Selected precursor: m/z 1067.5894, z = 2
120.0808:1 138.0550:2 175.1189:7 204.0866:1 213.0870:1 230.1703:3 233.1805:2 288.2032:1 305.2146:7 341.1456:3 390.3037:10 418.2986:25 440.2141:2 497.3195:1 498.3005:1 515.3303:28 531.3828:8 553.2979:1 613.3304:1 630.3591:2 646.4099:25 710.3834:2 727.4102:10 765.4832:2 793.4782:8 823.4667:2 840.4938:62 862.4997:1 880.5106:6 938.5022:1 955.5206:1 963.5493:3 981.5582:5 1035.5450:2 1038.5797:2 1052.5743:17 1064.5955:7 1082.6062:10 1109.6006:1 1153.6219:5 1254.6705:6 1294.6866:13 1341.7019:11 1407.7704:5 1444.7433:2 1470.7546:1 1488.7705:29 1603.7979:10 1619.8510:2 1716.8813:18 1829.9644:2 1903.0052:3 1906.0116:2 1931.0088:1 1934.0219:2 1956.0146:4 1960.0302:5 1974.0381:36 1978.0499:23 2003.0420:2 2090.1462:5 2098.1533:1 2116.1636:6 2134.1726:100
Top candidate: (tmtpro)-ILDFSTTPDLPDQVLR 0.99
Modified residues: a TMTpro tag on the N-terminus; Formula: C90[13C]7H157N21[15N]2O30; Calculated mass: 2133.1642 Da; Error: +0.0 ppm; Bond coverage: 14 of 15; Precursor neutral mass: 2133.164 Da; Order not shown by the fragments: Q13-V14
Peak identities: 175.12 = y1, 288.20 = y2, 515.33 = y4, 630.36 = y5, 727.41 = y6, 840.49 = y7, 955.52 = y8, 1052.57 = y9, 1153.62 = y10, 1254.67 = y11, 1341.70 = y12, 1488.77 = y13, 1603.80 = y14, 1716.88 = y15, 418.30 = b1, 531.38 = b2, 646.41 = b3, 793.48 = b4, 880.51 = b5, 981.56 = b6, 1082.61 = b7, 1294.69 = b9, 1407.77 = b10, 1619.85 = b12, 497.32 = y4-H2O, 498.30 = y4-NH3, 613.33 = y5-NH3, 710.38 = y6-NH3, 823.47 = y7-NH3, 938.50 = y8-NH3, 1035.55 = y9-NH3, 1470.75 = y13-H2O, 862.50 = b5-H2O, 963.55 = b6-H2O, 1064.60 = b7-H2O, 1829.96 = b14-NH3, 390.30 = a1, 765.48 = a4, 2134.17 = p, 213.09 = internal PD, 341.15 = internal PDQ, 440.21 = internal PDQV, 553.30 = internal PDQVL, 120.08 = imm. F, 305.21 = cleaved tag

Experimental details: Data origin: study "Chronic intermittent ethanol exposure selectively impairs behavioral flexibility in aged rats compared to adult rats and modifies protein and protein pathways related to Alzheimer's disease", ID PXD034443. The sample under study is from Rattus norvegicus. Conditions of this sample: material: hippocampus; time: aged (70 weeks old at start); tmt mix: ethanol gavage and water gavage rats; fraction: 4. Proteins were cut into peptides with trypsin. MS instrument: Q Exactive HF.